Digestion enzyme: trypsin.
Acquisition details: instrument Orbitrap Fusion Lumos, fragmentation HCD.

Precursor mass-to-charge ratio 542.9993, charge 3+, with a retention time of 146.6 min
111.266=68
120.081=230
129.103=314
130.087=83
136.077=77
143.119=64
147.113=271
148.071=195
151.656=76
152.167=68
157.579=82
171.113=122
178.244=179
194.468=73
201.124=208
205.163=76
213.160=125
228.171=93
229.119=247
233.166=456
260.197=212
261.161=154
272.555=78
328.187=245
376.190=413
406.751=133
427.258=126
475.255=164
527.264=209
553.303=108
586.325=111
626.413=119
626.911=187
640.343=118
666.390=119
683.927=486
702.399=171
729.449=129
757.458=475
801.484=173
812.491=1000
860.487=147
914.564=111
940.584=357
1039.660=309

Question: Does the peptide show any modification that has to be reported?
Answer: Nope.

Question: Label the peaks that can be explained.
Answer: 147.113 y1 +K, 260.197 y2 +I, 812.491 y7, 406.751 y7++, 940.584 y8 +K, 1039.660 y9 +V, 626.413 y11++ +LV, 683.927 y12++ +D, 757.458 y13++ +F, 261.161 b2 +IF, 376.190 b3 +D, 129.103 y1-H2O, 130.087 y1-NH3, 233.166 a2, 201.124 internal-DL-CO, 213.160 internal-LV, 228.171 internal-VK, 229.119 internal-DL, 328.187 internal-DLV, 427.258 internal-DLVV, 475.255 internal-FDLV, 553.303 internal-PLENV, 666.390 internal-PLENVI, 120.081 F immonium

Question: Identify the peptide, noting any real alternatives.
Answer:
1) IFDLVVKPLENVIK (prob. 99%)

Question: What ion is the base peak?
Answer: m/z 812.491 is labelled y7, which refers to the last 7 residues (PLENVIK), charge 1+.

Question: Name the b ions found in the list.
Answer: b2 and b3.

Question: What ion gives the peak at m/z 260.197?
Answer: The signal at m/z 260.197 corresponds to y2, namely the last 2 residues (IK), charge 1+.

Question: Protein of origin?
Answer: Sas10 C-terminal domain-containing protein (CELE_T01B7.5, Q22046), residues 183 to 196.